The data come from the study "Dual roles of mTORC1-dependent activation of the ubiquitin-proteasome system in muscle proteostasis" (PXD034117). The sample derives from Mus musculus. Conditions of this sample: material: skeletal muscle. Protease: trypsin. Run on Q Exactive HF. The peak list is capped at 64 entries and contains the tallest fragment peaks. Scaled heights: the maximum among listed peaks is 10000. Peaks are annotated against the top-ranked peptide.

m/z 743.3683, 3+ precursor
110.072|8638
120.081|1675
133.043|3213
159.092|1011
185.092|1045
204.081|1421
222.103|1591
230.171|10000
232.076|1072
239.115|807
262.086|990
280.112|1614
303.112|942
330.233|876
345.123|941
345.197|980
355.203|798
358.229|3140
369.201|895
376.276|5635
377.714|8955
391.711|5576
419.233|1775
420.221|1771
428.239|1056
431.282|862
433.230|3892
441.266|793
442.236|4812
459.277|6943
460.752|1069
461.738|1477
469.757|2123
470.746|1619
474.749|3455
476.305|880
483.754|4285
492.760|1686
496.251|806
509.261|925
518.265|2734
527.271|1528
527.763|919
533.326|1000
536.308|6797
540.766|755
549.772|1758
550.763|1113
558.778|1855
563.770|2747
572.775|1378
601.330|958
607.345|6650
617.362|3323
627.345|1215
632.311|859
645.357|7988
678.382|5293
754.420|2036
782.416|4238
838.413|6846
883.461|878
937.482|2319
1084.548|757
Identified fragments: 376.276: y(1) +K(tmt) | 536.308: y(2) +C(cam) | 607.345: y(3) +A | 678.382: y(4) +A | 838.413: y(5) +C(cam) | 937.482: y(6) +V | 1084.548: y(7) +F | 358.229: b(1) +(tmt)-Q | 459.277: b(2) +T | 645.357: b(3) +W | 782.416: b(4) +H | 391.711: b(4)++ | 883.461: b(5) +T | 442.236: b(5)++ | 492.760: b(6)++ +T | 572.775: b(7)++ +C(cam) | 441.266: b(2)-H2O | 627.345: b(3)-H2O | 433.230: b(5)-H2O++ | 483.754: b(6)-H2O++ | 563.770: b(7)-H2O++ | 330.233: a(1) | 431.282: a(2) | 617.362: a(3) | 754.420: a(4) | 204.081: C(cam)A-CO internal | 232.076: C(cam)A internal | 239.115: HT internal | 262.086: TC(cam) internal | 303.112: C(cam)AA internal | 110.072: immonium H | 120.081: immonium F | 133.043: immonium C(cam) | 159.092: immonium W | 230.171: intact tag
ID: (tmt)-QTWHTTC(cam)FVC(cam)AAC(cam)K(tmt) (very high)
Molecular formula: C91[13C]8H152N24[15N]2O26S3
Error: +4.0 ppm
Intensity explained: 72%
Backbone bonds with an ion: 13 of 13
From protein: LIM domain-binding protein 3 (Ldb3, Q9JKS4)
Residues: 623-636
Organism: Mus musculus
Precursor neutral mass: 2227.083 Da
Stretches of unproven order: none